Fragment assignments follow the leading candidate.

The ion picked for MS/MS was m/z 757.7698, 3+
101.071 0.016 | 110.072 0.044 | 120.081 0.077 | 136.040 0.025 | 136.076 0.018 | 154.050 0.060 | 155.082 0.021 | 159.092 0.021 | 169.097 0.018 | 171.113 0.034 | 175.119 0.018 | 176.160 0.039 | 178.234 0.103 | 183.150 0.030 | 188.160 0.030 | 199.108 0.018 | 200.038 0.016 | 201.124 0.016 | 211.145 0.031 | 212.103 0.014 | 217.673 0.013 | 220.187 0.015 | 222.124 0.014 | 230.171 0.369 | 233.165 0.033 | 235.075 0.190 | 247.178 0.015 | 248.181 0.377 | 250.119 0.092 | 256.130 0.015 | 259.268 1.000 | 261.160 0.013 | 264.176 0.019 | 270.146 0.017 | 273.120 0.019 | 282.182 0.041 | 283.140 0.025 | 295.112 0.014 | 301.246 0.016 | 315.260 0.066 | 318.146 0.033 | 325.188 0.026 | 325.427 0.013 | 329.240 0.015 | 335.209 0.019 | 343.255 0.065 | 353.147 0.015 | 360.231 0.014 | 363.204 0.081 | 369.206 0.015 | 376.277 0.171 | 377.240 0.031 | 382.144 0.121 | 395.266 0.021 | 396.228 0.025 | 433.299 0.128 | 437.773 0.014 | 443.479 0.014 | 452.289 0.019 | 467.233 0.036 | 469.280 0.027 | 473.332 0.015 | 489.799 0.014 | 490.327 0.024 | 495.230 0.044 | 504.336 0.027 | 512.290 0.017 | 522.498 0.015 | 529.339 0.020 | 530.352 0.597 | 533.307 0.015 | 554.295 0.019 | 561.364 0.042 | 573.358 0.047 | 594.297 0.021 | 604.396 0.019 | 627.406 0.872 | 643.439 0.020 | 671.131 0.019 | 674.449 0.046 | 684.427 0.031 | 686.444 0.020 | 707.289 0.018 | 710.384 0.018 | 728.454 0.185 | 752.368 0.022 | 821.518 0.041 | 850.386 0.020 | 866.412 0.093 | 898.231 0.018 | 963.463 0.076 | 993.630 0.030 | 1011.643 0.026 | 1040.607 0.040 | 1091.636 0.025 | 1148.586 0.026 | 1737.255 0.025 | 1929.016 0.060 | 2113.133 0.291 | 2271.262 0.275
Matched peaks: 376.277 (y1 +K[TMT6plex]), 433.299 (y2 +G), 530.352 (y3 +P), 627.406 (y4 +P), 728.454 (y5 +T), 1011.643 (y8 +GLL), 235.075 (b2 +SM[Oxidation]), 382.144 (b3 +F), 495.230 (b4 +I), 594.297 (b5 +V), 752.368 (b7 +SA), 866.412 (b8 +N), 963.463 (b9 +P), 993.630 (y8-H2O), 318.146 (b3-CH4SO), 467.233 (a4), 273.120 (int(SAN)), 282.182 (int(PLA)), 283.140 (int(ANP)), 325.188 (int(NPL)), 360.231 (int(FIV)), 395.266 (int(PLAL)), 396.228 (int(ANPL)), 452.289 (int(PLALG)), 120.081 (imm(F)), 230.171 (intact tag)
Proposed peptide: SM[Oxidation]FIVSANPLALGLLTPPGK[TMT6plex]
Confidence in the match: confident
Calculated monoisotopic mass: 2270.2911 Da
Error: -1.6 ppm
Explained intensity: 46%
Backbone bonds with an ion: 13 of 19
Source protein: Probable glycine dehydrogenase (decarboxylating) subunit 1 (gcvPA, P54376)
Residues: 235-254
Organism: Bacillus subtilis

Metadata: The sample was prepared from Bacillus subtilis PY79. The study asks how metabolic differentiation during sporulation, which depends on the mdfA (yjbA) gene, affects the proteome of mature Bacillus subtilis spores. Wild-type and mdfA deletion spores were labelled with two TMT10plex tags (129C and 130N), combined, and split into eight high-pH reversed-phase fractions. Recorded for this sample: strain: PY79; material: mature spores; extract: high pH reversed-phase peptide fraction; fraction: 8. Proteolysis: trypsin. The data come from Orbitrap Fusion.